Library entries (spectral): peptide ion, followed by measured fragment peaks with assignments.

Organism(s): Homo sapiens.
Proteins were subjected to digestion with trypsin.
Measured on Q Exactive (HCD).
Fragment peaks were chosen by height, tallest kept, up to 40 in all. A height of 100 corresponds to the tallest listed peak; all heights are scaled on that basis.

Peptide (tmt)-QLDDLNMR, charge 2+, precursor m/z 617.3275
#1 104.053   6% imm M
#2 120.081   8%
#3 158.092   14% y1-NH3
#4 173.150   6%
#5 175.119   51% y1
#6 178.185   6%
#7 178.192   6%
#8 188.160   7%
#9 228.134   6% LN internal
#10 230.170   58% tag ion
#11 289.133   16% y2-NH3
#12 306.160   10% y2
#13 330.234   21% a1
#14 344.145   8% LDD internal
#15 358.229   38% b1
#16 376.276   12%
#17 402.219   6%
#18 403.176   13% y3-NH3
#19 416.235   9%
#20 471.313   13% b2
#21 486.304   11%
#22 517.247   9%
#23 533.287   87% y4
#24 546.346   12%
#25 574.269   6%
#26 586.340   35% b3
#27 595.844   8%
#28 648.314   48% y5
#29 700.348   14%
#30 701.367   100% b4
#31 748.384   7%
#32 763.340   10% y6
#33 814.451   20% b5
#34 876.424   21% y7
#35 928.494   28% b6
#36 1058.496   12%
#37 1061.505   10%
#38 1075.520   44%
#39 1078.531   18%
#40 1079.526   32%
ID confidence: confident

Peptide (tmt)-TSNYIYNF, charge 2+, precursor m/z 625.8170
#1 119.049   4%
#2 120.081   19% imm F
#3 133.043   3%
#4 136.076   82% imm Y
#5 158.092   3%
#6 166.086   6% y1
#7 175.087   3%
#8 175.119   12%
#9 178.188   65%
#10 200.071   5%
#11 221.092   7%
#12 230.170   15% tag ion
#13 233.092   6%
#14 246.076   13%
#15 261.088   4%
#16 262.119   3% y2-H2O
#17 263.103   9% y2-NH3
#18 278.114   7% NY internal
#19 280.129   6% y2
#20 331.218   8% b1
#21 344.214   3%
#22 403.251   5%
#23 418.251   4% b2
#24 431.246   12%
#25 492.294   4%
#26 504.299   8% a3
#27 514.285   4% b3-H2O
#28 532.294   63% b3
#29 621.336   5%
#30 622.337   5%
#31 641.386   4%
#32 667.363   57% a4
#33 695.358   100% b4
#34 763.420   5%
#35 780.447   13% a5
#36 806.461   6%
#37 808.442   34% b5
#38 914.502   3%
#39 943.514   4% a6
#40 971.507   4% b6
ID confidence: confident

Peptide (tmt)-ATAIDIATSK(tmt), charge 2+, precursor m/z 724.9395
#1 110.071   27%
#2 136.076   22%
#3 171.076   18%
#4 178.191   29%
#5 230.170   100% tag ion
#6 301.208   23% b1
#7 376.277   33% y1
#8 402.256   29% b2
#9 433.298   18%
#10 446.741   55%
#11 463.309   17% y2
#12 473.293   34% b3
#13 492.752   44%
#14 493.244   16%
#15 495.268   21%
#16 501.758   36%
#17 530.804   39%
#18 544.802   29%
#19 549.288   22%
#20 564.356   20% y3
#21 586.378   17% b4
#22 601.351   26%
#23 606.310   22%
#24 635.394   26% y4
#25 672.389   33%
#26 701.405   71% b5
#27 703.436   39%
#28 716.426   26% precursor-NH3^2
#29 719.395   17%
#30 748.479   30% y5
#31 755.417   57%
#32 801.433   39%
#33 803.403   19%
#34 863.506   20% y6
#35 885.525   16% b7
#36 892.477   21%
#37 984.498   37%
#38 1002.509   30%
#39 1290.750   24%
#40 1294.753   19%
ID confidence: confident